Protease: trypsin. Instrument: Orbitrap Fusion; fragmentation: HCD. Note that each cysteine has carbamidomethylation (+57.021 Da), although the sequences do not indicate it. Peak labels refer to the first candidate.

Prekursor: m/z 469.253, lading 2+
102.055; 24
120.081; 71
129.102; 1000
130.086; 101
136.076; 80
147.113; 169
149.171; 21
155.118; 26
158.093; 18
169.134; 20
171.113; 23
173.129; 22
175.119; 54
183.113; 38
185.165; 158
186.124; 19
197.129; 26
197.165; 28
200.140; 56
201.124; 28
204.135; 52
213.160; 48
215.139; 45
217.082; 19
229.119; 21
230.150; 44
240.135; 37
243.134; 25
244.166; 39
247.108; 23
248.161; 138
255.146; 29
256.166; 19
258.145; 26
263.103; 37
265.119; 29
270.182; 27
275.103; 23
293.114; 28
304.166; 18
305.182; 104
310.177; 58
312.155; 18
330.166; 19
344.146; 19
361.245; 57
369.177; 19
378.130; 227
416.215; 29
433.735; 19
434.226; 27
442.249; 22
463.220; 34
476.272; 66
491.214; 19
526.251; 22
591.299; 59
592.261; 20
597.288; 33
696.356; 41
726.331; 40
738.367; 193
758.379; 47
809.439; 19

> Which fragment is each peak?
147.113 = y1, 248.161 = y2, 361.245 = y3, 476.272 = y4, 591.299 = y5, 738.367 = y6, 433.735 = y7^2+, 200.140 = b2, 129.102 = y1-H2O, 130.086 = y1-NH3, 230.150 = y2-H2O, 183.113 = b2-NH3, 312.155 = DLT-H2O internal, 330.166 = DLT internal, 344.146 = DDL internal, 378.130 = FDD internal, 491.214 = FDDL internal, 120.081 = imm. F

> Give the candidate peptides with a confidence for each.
{"AKFDDLTK": "very strong, 99%"}
Likely interfering peptide: VLEYETGK, charge 2, m/z 469.75; its peaks: 204.135 = y2, 213.160 = b2, 305.182 = y3, 434.226 = y4, 597.288 = y5, 726.331 = y6